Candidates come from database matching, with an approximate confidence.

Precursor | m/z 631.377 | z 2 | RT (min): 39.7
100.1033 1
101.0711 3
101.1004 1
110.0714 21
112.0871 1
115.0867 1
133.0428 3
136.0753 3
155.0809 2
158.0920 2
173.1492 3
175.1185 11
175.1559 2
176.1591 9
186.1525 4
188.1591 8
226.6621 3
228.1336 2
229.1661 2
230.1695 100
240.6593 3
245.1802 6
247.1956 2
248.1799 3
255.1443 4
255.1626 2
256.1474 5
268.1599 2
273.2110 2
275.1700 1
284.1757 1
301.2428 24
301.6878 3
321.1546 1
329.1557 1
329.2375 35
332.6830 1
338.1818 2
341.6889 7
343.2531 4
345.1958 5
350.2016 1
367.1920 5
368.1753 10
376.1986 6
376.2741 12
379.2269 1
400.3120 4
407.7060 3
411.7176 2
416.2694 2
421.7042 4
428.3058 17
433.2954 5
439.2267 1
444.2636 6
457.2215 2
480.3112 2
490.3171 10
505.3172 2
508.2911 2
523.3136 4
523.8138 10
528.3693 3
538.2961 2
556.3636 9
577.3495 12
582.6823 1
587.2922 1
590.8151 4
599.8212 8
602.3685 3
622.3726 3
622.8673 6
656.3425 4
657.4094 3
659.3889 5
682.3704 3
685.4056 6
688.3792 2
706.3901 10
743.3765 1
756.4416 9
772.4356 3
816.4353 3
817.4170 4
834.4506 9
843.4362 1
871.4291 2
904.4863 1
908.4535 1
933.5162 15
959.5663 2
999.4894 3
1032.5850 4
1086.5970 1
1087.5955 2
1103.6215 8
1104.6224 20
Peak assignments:
376.2741  y1 +K(+229.16)
433.2954  y2 +G
490.3171  y3 +G
577.3495  y4 +S
706.3901  y5 +E
834.4506  y6 +Q
933.5162  y7 +V
329.2375  b1 +(+229.16)-V
428.3058  b2 +V
556.3636  b3 +Q
685.4056  b4 +E
772.4356  b5 +S
416.2694  y2-NH3
688.3792  y5-H2O
816.4353  y6-H2O
817.4170  y6-NH3
301.2428  a1
400.3120  a2
528.3693  a3
657.4094  a4
622.3726  p-H2O^2
622.8673  p-NH3^2
101.0711  Q immonium
230.1695  whole tag
Match: (+229.16)-VVQESGGK(+229.16) [99%]
Monoisotopic mass: 1260.7443 Da
Matched intensity: 51%
Cleavages seen: 7 of 7
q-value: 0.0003
Source protein: Bromodomain-containing protein 7 (Brd7, O88665)
Measured neutral mass: 1260.739 Da

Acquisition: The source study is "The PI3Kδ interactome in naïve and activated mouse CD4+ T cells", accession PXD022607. Sample species: Mus musculus. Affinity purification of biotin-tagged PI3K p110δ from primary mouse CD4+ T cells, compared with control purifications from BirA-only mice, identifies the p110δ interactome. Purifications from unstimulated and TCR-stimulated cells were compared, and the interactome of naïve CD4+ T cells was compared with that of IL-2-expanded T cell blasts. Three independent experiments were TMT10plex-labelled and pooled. The sample: material: CD4+ T cell blasts; extract: streptavidin affinity purification; mixed: p110δ-AviTag vs control pull-down, unstimulated vs TCR-stimulated. Digestion was done with trypsin. Tandem mass spectra were obtained on Q Exactive Plus by means of HCD fragmentation.